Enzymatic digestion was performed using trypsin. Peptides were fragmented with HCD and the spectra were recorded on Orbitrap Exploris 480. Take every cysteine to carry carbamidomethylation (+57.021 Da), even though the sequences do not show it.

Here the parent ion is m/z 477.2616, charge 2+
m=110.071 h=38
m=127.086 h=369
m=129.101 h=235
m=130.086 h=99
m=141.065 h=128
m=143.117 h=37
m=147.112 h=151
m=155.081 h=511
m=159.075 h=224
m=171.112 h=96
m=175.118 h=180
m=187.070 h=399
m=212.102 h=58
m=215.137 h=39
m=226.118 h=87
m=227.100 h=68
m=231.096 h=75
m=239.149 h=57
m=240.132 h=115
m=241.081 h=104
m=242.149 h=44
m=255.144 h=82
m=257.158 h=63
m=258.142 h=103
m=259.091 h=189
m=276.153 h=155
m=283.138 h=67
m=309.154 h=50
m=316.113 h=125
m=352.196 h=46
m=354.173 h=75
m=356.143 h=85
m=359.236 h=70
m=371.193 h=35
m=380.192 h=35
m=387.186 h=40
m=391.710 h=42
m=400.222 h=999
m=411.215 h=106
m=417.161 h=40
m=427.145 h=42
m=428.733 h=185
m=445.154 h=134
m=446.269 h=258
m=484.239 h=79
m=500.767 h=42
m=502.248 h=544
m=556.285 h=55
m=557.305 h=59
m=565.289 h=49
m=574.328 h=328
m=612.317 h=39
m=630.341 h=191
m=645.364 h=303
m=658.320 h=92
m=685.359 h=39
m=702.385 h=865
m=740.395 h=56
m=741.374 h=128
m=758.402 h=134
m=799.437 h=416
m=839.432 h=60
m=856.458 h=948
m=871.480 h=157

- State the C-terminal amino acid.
  Residue: arginine (R).

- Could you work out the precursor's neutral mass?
  The neutral mass is 952.509 Da, from (m/z − 1.00728) × 2.

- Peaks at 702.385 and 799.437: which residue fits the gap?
  Observed difference: 97.052. Matching residue: proline (P). Residue mass: 97.053.

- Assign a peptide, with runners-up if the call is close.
  PGPGAQSALR [99%]

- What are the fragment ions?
  127.086 -> a2, 141.065 -> SA-H2O internal, 155.081 -> b2, 159.075 -> SA internal, 175.118 -> y1, 212.102 -> GPG internal, 226.118 -> PGA internal, 283.138 -> GPGA internal, 309.154 -> b4, 352.196 -> a5, 354.173 -> PGAQ internal, 359.236 -> y3, 380.192 -> b5, 391.710 -> y8-NH3^2, 400.222 -> y8^2, 428.733 -> y9^2, 446.269 -> y4, 557.305 -> y5-NH3, 574.328 -> y5, 645.364 -> y6, 685.359 -> y7-NH3, 702.385 -> y7, 799.437 -> y8, 839.432 -> y9-NH3, 856.458 -> y9